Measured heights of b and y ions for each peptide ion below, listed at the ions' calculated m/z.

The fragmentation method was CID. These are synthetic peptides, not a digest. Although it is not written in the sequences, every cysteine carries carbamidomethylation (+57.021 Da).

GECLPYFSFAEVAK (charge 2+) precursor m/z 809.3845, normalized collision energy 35
#1 317.218 / 1 (y3)
#2 347.102 / 16 (b3)
#3 376.203 / 1 (y7++)
#4 446.261 / 2 (y4)
#5 460.186 / 13 (b4)
#6 517.298 / 2 (y5)
#7 531.269 / 1 (y9++)
#8 557.239 / 1 (b5)
#9 579.795 / 3 (y10++)
#10 636.337 / 1 (y11++)
#11 664.366 / 4 (y6)
#12 720.302 / 3 (b6)
#13 751.398 / 11 (y7)
#14 780.874 / 1 (y13++)
#15 867.371 / 6 (b7)
#16 898.467 / 6 (y8)
#17 954.403 / 2 (b8)
#18 1061.530 / 4 (y9)
#19 1101.471 / 1 (b9)
#20 1158.583 / 100 (y10)
#21 1172.508 / 2 (b10)
#22 1271.667 / 8 (y11)
#23 1301.551 / 2 (b11)
#24 1400.619 / 3 (b12)
#25 1431.698 / 1 (y12)
#26 1471.656 / 1 (b13)

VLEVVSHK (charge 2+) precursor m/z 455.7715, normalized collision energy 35
#1 147.113 / 2 (y1)
#2 213.160 / 30 (b2)
#3 235.640 / 1 (y4++)
#4 284.172 / 2 (y2)
#5 285.174 / 1 (y5++)
#6 342.202 / 13 (b3)
#7 349.695 / 8 (y6++)
#8 371.204 / 11 (y3)
#9 406.237 / 23 (y7++)
#10 441.271 / 9 (b4)
#11 470.272 / 17 (y4)
#12 540.339 / 3 (b5)
#13 569.341 / 30 (y5)
#14 627.371 / 1 (b6)
#15 698.383 / 100 (y6)
#16 764.430 / 4 (b7)
#17 811.467 / 7 (y7)

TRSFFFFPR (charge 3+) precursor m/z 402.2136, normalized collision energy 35
#1 129.582 / 1 (b2++)
#2 136.589 / 1 (y2++)
#3 173.098 / 1 (b3++)
#4 175.119 / 2 (y1)
#5 246.632 / 1 (b4++)
#6 258.156 / 1 (b2)
#7 272.172 / 52 (y2)
#8 283.658 / 2 (y4++)
#9 320.166 / 70 (b5++)
#10 345.188 / 1 (b3)
#11 357.192 / 11 (y5++)
#12 393.700 / 53 (b6++)
#13 419.240 / 100 (y3)
#14 430.726 / 1 (y6++)
#15 467.235 / 27 (b7++)
#16 474.242 / 1 (y7++)
#17 492.257 / 19 (b4)
#18 515.761 / 1 (b8++)
#19 552.293 / 6 (y8++)
#20 566.309 / 81 (y4)
#21 639.325 / 43 (b5)
#22 713.377 / 2 (y5)
#23 786.393 / 10 (b6)
#24 860.445 / 1 (y6)
#25 933.462 / 1 (b7)

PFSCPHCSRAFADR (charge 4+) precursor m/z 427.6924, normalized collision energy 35
#1 145.577 / 1 (y2++)
#2 175.119 / 23 (y1)
#3 181.095 / 1 (y3++)
#4 245.128 / 8 (b2)
#5 254.629 / 2 (y4++)
#6 290.146 / 2 (y2)
#7 290.148 / 2 (y5++)
#8 328.156 / 6 (y8+++)
#9 332.160 / 2 (b3)
#10 361.183 / 6 (y3)
#11 363.655 / 26 (b6++)
#12 368.198 / 4 (y6++)
#13 373.842 / 8 (y9+++)
#14 377.160 / 12 (b9+++)
#15 400.839 / 5 (b10+++)
#16 406.193 / 34 (y10+++)
#17 411.714 / 17 (y7++)
#18 443.670 / 3 (b7++)
#19 449.862 / 3 (b11+++)
#20 459.536 / 11 (y11+++)
#21 473.541 / 3 (b12+++)
#22 487.186 / 5 (b8++)
#23 488.547 / 75 (y12+++)
#24 491.730 / 45 (y8++)
#25 492.191 / 45 (b4)
#26 508.251 / 3 (y4)
#27 511.884 / 31 (b13+++)
#28 537.570 / 83 (y13+++)
#29 560.259 / 77 (y9++)
#30 565.237 / 3 (b9++)
#31 579.289 / 5 (y5)
#32 589.244 / 4 (b5)
#33 600.755 / 3 (b10++)
#34 608.786 / 100 (y10++)
#35 688.801 / 8 (y11++)
#36 709.808 / 2 (b12++)
#37 726.303 / 1 (b6)
#38 732.317 / 5 (y12++)
#39 735.390 / 1 (y6)
#40 767.322 / 1 (b13++)
#41 886.333 / 1 (b7)
#42 982.452 / 1 (y8)

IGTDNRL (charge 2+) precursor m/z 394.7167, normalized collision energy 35
#1 132.102 / 2 (y1)
#2 171.113 / 32 (b2)
#3 259.140 / 1 (y4++)
#4 272.160 / 15 (b3)
#5 288.203 / 2 (y2)
#6 309.664 / 21 (y5++)
#7 329.169 / 23 (b6++)
#8 338.175 / 6 (y6++)
#9 387.187 / 48 (b4)
#10 402.246 / 45 (y3)
#11 501.230 / 1 (b5)
#12 517.273 / 30 (y4)
#13 618.321 / 100 (y5)
#14 657.331 / 16 (b6)
#15 675.342 / 92 (y6)

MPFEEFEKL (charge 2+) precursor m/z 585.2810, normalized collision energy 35
#1 229.101 / 3 (b2)
#2 260.197 / 8 (y2)
#3 333.179 / 1 (y5++)
#4 376.169 / 8 (b3)
#5 389.239 / 3 (y3)
#6 471.234 / 15 (y7++)
#7 505.212 / 20 (b4)
#8 519.734 / 100 (b8++)
#9 519.761 / 100 (y8++)
#10 536.308 / 8 (y4)
#11 634.254 / 5 (b5)
#12 665.350 / 12 (y5)
#13 781.323 / 7 (b6)
#14 794.393 / 13 (y6)
#15 910.365 / 28 (b7)
#16 941.461 / 19 (y7)
#17 1038.460 / 37 (b8)
#18 1038.514 / 37 (y8)

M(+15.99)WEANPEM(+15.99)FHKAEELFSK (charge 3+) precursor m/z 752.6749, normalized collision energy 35
#1 234.145 / 1 (y2)
#2 312.174 / 1 (y5++)
#3 334.122 / 13 (b2)
#4 381.213 / 2 (y3)
#5 412.213 / 1 (y7++)
#6 463.165 / 18 (b3)
#7 476.261 / 3 (y8++)
#8 494.297 / 5 (y4)
#9 534.202 / 7 (b4)
#10 544.790 / 2 (y9++)
#11 618.325 / 5 (y10++)
#12 623.340 / 3 (y5)
#13 648.245 / 12 (b5)
#14 653.255 / 5 (b10++)
#15 691.842 / 5 (y11++)
#16 717.302 / 6 (b11++)
#17 745.297 / 2 (b6)
#18 804.890 / 68 (y13++)
#19 817.342 / 4 (b13++)
#20 823.420 / 5 (y7)
#21 861.911 / 42 (y14++)
#22 874.340 / 1 (b7)
#23 881.864 / 2 (b14++)
#24 897.430 / 100 (y15++)
#25 938.406 / 4 (b15++)
#26 951.515 / 3 (y8)
#27 961.951 / 90 (y16++)
#28 1011.940 / 3 (b16++)
#29 1054.991 / 10 (y17++)
#30 1055.456 / 13 (b17++)
#31 1088.573 / 3 (y9)
#32 1168.444 / 1 (b9)
#33 1235.642 / 1 (y10)
#34 1305.503 / 1 (b10)
#35 1382.677 / 1 (y11)

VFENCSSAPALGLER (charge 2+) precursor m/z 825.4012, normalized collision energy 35
#1 247.144 / 1 (b2)
#2 304.162 / 2 (y2)
#3 376.187 / 1 (b3)
#4 378.224 / 1 (y7++)
#5 417.246 / 3 (y3)
#6 457.259 / 1 (y9++)
#7 474.267 / 28 (y4)
#8 490.230 / 3 (b4)
#9 587.351 / 10 (y5)
#10 637.812 / 6 (y12++)
#11 650.260 / 7 (b5)
#12 658.388 / 4 (y6)
#13 702.333 / 12 (y13++)
#14 737.292 / 4 (b6)
#15 755.441 / 100 (y7)
#16 775.867 / 4 (y14++)
#17 895.361 / 21 (b8)
#18 913.510 / 16 (y9)
#19 992.414 / 1 (b9)
#20 1000.542 / 26 (y10)
#21 1063.451 / 4 (b10)
#22 1160.573 / 13 (y11)
#23 1176.535 / 14 (b11)
#24 1233.557 / 3 (b12)
#25 1274.616 / 9 (y12)
#26 1346.641 / 4 (b13)
#27 1403.658 / 3 (y13)
#28 1475.683 / 3 (b14)

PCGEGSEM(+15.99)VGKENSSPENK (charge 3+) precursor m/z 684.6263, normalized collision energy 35
#1 195.603 / 1 (y3++)
#2 244.129 / 2 (y4++)
#3 258.091 / 11 (b2)
#4 261.156 / 9 (y2)
#5 315.112 / 3 (b3)
#6 331.161 / 1 (y6++)
#7 388.183 / 1 (y7++)
#8 390.198 / 1 (y3)
#9 444.155 / 7 (b4)
#10 487.251 / 16 (y4)
#11 501.176 / 2 (b5)
#12 516.751 / 2 (y9++)
#13 545.262 / 5 (y10++)
#14 574.283 / 5 (y5)
#15 588.208 / 1 (b6)
#16 594.796 / 3 (y11++)
#17 639.260 / 4 (b12++)
#18 661.315 / 5 (y6)
#19 668.314 / 7 (y12++)
#20 696.282 / 2 (b13++)
#21 717.251 / 6 (b7)
#22 732.835 / 2 (y13++)
#23 739.798 / 2 (b14++)
#24 775.358 / 10 (y7)
#25 776.351 / 6 (y14++)
#26 783.314 / 3 (b15++)
#27 831.840 / 1 (b16++)
#28 864.286 / 9 (b8)
#29 869.383 / 8 (y16++)
#30 896.362 / 15 (b17++)
#31 897.894 / 100 (y17++)
#32 904.401 / 13 (y8)
#33 963.355 / 9 (b9)
#34 1020.376 / 4 (b10)
#35 1032.496 / 2 (y9)
#36 1089.517 / 7 (y10)
#37 1148.471 / 1 (b11)
#38 1188.585 / 2 (y11)
#39 1277.514 / 1 (b12)
#40 1335.621 / 1 (y12)
#41 1391.557 / 1 (b13)
#42 1464.663 / 1 (y13)
#43 1478.589 / 1 (b14)
#44 1565.621 / 1 (b15)
#45 1608.717 / 1 (y15)

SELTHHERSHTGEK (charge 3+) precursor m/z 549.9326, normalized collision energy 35
#1 217.082 / 17 (b2)
#2 276.155 / 2 (y2)
#3 284.640 / 1 (b5++)
#4 286.145 / 1 (y5++)
#5 330.166 / 3 (b3)
#6 333.177 / 2 (y3)
#7 353.169 / 1 (b6++)
#8 407.712 / 5 (y7++)
#9 417.691 / 1 (b7++)
#10 431.214 / 6 (b4)
#11 434.225 / 4 (y4)
#12 472.233 / 15 (y8++)
#13 495.741 / 4 (b8++)
#14 540.763 / 36 (y9++)
#15 568.273 / 4 (b5)
#16 571.283 / 2 (y5)
#17 607.787 / 6 (b10++)
#18 609.292 / 31 (y10++)
#19 658.311 / 5 (b11++)
#20 658.315 / 5 (y6)
#21 659.816 / 62 (y11++)
#22 686.821 / 29 (b12++)
#23 705.331 / 6 (b6)
#24 716.358 / 100 (y12++)
#25 751.343 / 48 (b13++)
#26 780.879 / 5 (y13++)
#27 814.417 / 1 (y7)
#28 834.374 / 3 (b7)
#29 943.459 / 1 (y8)
#30 990.475 / 1 (b8)
#31 1077.507 / 1 (b9)
#32 1080.518 / 1 (y9)
#33 1214.566 / 1 (b10)